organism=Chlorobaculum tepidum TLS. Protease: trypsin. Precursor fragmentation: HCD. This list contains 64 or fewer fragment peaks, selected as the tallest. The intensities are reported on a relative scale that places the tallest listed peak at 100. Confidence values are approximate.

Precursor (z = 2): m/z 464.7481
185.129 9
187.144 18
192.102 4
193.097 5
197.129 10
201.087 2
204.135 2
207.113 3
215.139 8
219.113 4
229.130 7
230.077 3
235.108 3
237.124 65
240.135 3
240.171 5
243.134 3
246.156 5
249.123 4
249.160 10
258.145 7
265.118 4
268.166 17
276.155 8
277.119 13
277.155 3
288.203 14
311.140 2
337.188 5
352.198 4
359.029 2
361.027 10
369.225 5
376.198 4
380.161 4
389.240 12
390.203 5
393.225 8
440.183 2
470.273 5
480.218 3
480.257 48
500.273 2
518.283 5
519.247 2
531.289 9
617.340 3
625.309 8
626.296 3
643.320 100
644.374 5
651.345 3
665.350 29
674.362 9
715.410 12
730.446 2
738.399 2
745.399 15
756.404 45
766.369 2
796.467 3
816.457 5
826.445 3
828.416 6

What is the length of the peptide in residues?
Residues: 8.

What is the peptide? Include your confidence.
ATIYSFAR
Match probability: 99%

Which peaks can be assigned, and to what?
246.156: y2, 393.225: y3, 480.257: y4, 643.320: y5, 756.404: y6, 229.130: y2-NH3, 376.198: y3-NH3, 625.309: y5-H2O, 626.296: y5-NH3, 738.399: y6-H2O, 268.166: b3-H2O
Likely interfering peptide: TYFELEK [z=2] - 265.118: b2, 276.155: y2, 389.240: y3, 518.283: y4, 665.350: y5, 828.416: y6